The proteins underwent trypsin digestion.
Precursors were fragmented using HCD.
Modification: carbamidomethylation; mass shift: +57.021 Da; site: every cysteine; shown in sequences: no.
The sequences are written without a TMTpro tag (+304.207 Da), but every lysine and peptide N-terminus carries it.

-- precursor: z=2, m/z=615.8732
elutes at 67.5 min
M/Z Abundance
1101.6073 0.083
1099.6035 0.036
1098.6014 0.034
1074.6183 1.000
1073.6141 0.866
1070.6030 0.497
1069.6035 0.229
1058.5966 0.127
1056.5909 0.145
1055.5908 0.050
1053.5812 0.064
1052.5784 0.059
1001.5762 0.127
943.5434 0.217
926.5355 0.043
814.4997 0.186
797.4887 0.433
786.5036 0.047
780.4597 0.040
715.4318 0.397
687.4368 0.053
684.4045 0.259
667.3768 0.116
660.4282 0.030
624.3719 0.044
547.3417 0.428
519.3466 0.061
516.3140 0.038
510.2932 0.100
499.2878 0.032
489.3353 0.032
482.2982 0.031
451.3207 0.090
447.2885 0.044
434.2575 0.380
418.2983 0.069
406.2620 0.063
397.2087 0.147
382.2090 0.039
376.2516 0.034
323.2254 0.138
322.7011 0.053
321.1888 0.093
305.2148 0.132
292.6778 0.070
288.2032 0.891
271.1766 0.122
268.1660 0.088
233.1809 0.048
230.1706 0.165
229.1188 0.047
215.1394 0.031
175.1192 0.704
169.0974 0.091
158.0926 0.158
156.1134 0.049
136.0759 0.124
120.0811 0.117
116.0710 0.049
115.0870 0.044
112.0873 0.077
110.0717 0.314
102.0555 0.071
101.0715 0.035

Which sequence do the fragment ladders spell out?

The precursor, m/z 615.8732 with charge state 2+, has neutral mass 1229.732 Da.

In the y series, reading runs from the C-terminus and begins at water plus a proton (19.018):
y1 175.1192: +156.1014 = R
y2 288.2032: +113.0840 = L/I
y4 516.3140: +228.1108 = a gap consistent with D + L/I, or E + V, or M + P
y6 684.4045: +168.0905 = a gap consistent with A + P
y7 797.4887: +113.0842 = L/I
Intact peptide (MH+) less the final y ion: 433.25 = E with the terminal +304.21

The b series is read from the N-terminus and starts from a proton (1.007):
b1 434.2575: +433.2502 = E with the terminal +304.21
b2 547.3417: +113.0842 = L/I
b4 715.4318: +168.0901 = a gap consistent with A + P
b5 814.4997: +99.0679 = V
b6 943.5434: +129.0437 = E
How far from the last b ion to MH+ minus water? 269.19 = a gap consistent with L/I + R

That gives EL[gap 168.0901]VELR; these steps do not settle the rest. L = Leu or Ile.

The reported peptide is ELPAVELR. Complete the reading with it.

The gap of 168.0901 is PA, calculated 168.090.
Whole peptide: calculated 1229.730 Da, measured 1229.732.

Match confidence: secure
Ion assignments: 102.0555 (E immonium), 112.0873 (R-17 immonium), 158.0926 (y(1)-17), 169.0974 (int PA), 175.1192 (y(1)), 229.1188 (int VE), 268.1660 (int PAV), 271.1766 (y(2)-17), 288.2032 (y(2)), 305.2148 (intact tag), 397.2087 (int PAVE), 406.2620 (a(1)), 434.2575 (b(1)), 499.2878 (y(4)-17), 510.2932 (int PAVEL), 516.3140 (y(4)), 519.3466 (a(2)), 547.3417 (b(2)), 667.3768 (y(6)-17), 684.4045 (y(6)), 687.4368 (a(4)), 715.4318 (b(4)), 780.4597 (y(7)-17), 786.5036 (a(5)), 797.4887 (y(7)), 814.4997 (b(5)), 943.5434 (b(6))